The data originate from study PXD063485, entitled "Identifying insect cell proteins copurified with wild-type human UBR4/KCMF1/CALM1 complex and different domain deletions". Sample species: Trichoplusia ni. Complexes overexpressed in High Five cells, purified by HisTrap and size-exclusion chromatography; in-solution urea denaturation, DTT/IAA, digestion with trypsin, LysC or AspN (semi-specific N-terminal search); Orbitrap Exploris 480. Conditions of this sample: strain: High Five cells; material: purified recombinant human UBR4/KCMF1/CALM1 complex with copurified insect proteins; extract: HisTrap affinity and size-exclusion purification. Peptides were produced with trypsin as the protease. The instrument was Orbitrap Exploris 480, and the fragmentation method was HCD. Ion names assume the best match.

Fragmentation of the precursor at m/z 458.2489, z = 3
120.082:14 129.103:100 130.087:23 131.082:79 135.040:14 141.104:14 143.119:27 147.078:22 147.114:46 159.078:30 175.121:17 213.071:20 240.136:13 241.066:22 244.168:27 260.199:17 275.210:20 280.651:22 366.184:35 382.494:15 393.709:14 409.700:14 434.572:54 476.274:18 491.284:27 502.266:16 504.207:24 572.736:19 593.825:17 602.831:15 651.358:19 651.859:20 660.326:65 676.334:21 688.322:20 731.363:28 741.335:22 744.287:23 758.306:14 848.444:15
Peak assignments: 147.11 y1 +K; 275.21 y2 +K; 491.28 y4 +SE; 848.44 y7 +EEV; 602.83 y10++ +EKV; 651.36 y11++ +P; 434.57 y11+++; 129.10 y1-H2O; 130.09 y1-NH3; 593.83 y10-H2O++; 141.10 a2; 651.86 y11++ 13C
Suggested sequence: APEKVEEVSEKK - near certain
PTMs: none
Formula: C59H101N15O22
Calculated monoisotopic mass: 1371.7246 Da
Mass error: +0.2 ppm
Organism: Trichoplusia ni
Precursor neutral mass: 1371.725 Da